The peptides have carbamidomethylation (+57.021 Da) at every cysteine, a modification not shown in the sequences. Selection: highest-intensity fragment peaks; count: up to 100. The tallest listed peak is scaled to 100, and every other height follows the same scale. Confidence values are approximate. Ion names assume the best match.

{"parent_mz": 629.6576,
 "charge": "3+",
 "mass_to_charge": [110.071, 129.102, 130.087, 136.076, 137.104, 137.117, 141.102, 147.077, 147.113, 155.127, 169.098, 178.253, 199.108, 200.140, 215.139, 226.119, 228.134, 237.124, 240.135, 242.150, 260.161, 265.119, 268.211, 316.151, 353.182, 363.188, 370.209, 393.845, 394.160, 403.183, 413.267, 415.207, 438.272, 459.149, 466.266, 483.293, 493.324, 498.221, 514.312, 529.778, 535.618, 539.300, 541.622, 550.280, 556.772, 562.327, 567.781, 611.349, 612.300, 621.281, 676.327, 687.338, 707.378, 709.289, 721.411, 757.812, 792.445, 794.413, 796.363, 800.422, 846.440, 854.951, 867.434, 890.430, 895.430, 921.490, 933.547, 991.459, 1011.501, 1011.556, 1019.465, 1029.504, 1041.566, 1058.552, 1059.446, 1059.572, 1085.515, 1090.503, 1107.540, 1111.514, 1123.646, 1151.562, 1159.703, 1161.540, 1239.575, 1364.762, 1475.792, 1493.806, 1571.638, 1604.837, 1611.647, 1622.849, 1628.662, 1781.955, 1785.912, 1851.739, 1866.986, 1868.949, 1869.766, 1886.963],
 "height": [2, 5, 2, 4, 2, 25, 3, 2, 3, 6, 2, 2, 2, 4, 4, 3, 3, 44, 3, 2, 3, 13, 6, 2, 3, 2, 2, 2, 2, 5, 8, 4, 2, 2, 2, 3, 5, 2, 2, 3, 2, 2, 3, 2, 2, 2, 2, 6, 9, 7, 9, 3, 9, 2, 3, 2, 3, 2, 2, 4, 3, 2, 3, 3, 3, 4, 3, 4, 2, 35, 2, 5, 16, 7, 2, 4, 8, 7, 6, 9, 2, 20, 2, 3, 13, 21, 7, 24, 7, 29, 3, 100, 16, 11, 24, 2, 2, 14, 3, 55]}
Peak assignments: 110.07 is imm(H), 136.08 is imm(Y), 137.12 is y1-18, 155.13 is y1, 226.12 is int PQ, 237.12 is a2, 242.15 is int QL, 265.12 is b2, 268.21 is y2, 394.16 is b3, 493.32 is y4, 529.78 is y9^2+, 541.62 is y14^3+, 721.41 is y6, 792.45 is y7, 921.49 is y8, 1058.55 is y9, 1364.76 is y12, 1475.79 is y13-18, 1493.81 is y13, 1604.84 is y14-18, 1622.85 is y14, 1785.91 is y15, 1886.96 is prec
Peptide: TYEEGLK(+8)HEANNPQLK(+8)
Conf.: firm, 99%
Modifications: a heavy SILAC label on K7 and a heavy SILAC label on K16
Matched intensity: 52%
Bond coverage: 11 of 15
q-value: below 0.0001
From protein: Stress-induced-phosphoprotein 1 (STIP1, P31948)
Location: 94-109
Observed mass: 1885.951 Da

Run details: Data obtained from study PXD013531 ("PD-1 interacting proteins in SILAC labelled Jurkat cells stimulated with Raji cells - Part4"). The origin of the sample is Homo sapiens. Experimental condition: strain: Jurkat T cells with heavy-labelled Raji B cells; material: PD-1-OST affinity-purified complexes from cell lysate; extract: Strep-Tactin affinity purification. Proteolysis: trypsin. Instrument = Orbitrap Fusion Lumos. Multiply charged fragments may be listed at their singly charged m/z, since the data were charge-deconvoluted.